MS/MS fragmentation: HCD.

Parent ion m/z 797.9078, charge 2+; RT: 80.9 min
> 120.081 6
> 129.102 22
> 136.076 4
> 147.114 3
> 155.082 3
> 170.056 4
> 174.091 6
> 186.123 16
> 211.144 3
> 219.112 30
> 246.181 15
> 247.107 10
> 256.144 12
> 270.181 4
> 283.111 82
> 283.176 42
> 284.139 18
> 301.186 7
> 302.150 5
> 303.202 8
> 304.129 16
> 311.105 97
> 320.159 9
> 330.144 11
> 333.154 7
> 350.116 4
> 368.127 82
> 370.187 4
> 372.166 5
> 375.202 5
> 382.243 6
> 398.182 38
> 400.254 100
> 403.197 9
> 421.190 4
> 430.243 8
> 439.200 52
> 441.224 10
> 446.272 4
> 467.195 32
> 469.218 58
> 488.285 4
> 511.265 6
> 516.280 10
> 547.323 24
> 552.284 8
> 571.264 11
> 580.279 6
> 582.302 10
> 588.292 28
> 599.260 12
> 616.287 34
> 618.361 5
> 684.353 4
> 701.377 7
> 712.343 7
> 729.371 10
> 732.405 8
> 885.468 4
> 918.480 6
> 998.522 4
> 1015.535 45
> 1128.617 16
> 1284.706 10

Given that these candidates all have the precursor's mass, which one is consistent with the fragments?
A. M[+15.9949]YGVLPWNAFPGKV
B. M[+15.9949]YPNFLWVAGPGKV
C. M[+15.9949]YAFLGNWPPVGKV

A

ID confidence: 99%
Peak labels:
120.081 → imm(F)
136.076 → imm(Y)
155.082 → internal PG
186.123 → internal GK
211.144 → internal LP
219.112 → internal AF
246.181 → y2
247.107 → b2-CH4SO
256.144 → internal PW-CO
270.181 → internal GVL
283.111 → a2
283.176 → internal PGK
284.139 → internal PW
302.150 → internal FPG
303.202 → y3
304.129 → b3-CH4SO
311.105 → b2
320.159 → internal YGV
333.154 → internal NAF
350.116 → b3-H2O
368.127 → b3
372.166 → internal WNA
382.243 → y4-H2O
398.182 → internal PWN
400.254 → y4
403.197 → b4-CH4SO
430.243 → internal FPGK
439.200 → a4
467.195 → b4
469.218 → internal PWNA
511.265 → internal LPWN
516.280 → b5-CH4SO
547.323 → y5
552.284 → a5
580.279 → b5
616.287 → internal PWNAF
618.361 → y6
732.405 → y7
918.480 → y8
1015.535 → y9
1128.617 → y10
1284.706 → y12